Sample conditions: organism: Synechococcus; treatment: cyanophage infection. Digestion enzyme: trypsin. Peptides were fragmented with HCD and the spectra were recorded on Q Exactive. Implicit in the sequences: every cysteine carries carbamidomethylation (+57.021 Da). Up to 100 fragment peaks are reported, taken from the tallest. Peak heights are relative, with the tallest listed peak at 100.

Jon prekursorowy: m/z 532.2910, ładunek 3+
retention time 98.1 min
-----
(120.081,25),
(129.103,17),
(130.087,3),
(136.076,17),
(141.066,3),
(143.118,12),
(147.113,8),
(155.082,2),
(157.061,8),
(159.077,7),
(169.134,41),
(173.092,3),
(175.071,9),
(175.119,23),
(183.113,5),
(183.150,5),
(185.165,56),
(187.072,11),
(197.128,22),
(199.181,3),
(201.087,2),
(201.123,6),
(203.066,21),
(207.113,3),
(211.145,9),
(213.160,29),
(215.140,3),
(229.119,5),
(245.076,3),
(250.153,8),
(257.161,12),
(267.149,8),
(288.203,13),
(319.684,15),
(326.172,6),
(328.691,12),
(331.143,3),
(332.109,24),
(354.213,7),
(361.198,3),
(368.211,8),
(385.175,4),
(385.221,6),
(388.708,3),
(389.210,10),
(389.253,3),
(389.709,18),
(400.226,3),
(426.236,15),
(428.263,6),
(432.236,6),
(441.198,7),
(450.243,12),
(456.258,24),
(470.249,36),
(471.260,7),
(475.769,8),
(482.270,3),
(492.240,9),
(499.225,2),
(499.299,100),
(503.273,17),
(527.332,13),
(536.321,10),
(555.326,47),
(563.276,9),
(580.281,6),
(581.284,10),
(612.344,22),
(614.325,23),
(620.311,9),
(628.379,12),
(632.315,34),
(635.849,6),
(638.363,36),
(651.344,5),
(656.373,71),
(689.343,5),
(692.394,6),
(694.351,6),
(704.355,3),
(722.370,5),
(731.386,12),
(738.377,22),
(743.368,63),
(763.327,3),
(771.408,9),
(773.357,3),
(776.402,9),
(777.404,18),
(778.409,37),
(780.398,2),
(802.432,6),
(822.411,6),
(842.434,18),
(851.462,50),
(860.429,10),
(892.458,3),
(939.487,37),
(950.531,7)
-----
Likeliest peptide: RVEAVTPVEDPNLR (high)
PTMs: none
Molecular formula: C68H115N21O23
Precursor error: +2.3 ppm
Backbone bonds with an ion: 10 of 13
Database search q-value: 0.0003
Measured neutral mass: 1593.851 Da
Peak assignments: 175.12 y1, 288.20 y2, 499.30 y4, 250.15 y4²⁺, 614.33 y5, 743.37 y6, 842.43 y7, 939.49 y8, 470.25 y8²⁺, 385.22 b3, 456.26 b4, 555.33 b5, 656.37 b6, 328.69 b6²⁺, 482.27 y4-NH3, 120.08 b2-NH3²⁺, 638.36 b6-H2O, 319.68 b6-H2O²⁺, 368.21 b7-H2O²⁺, 428.26 a4, 527.33 a5, 628.38 a6, 326.17 internal PVE, 441.20 internal PVED
Likely also present: SDEVEAAWR (2+), giving 203.07 b2, 332.11 b3, 361.20 y2, 432.24 y3, 503.27 y4, 632.32 y5, 731.39 y6, 860.43 y7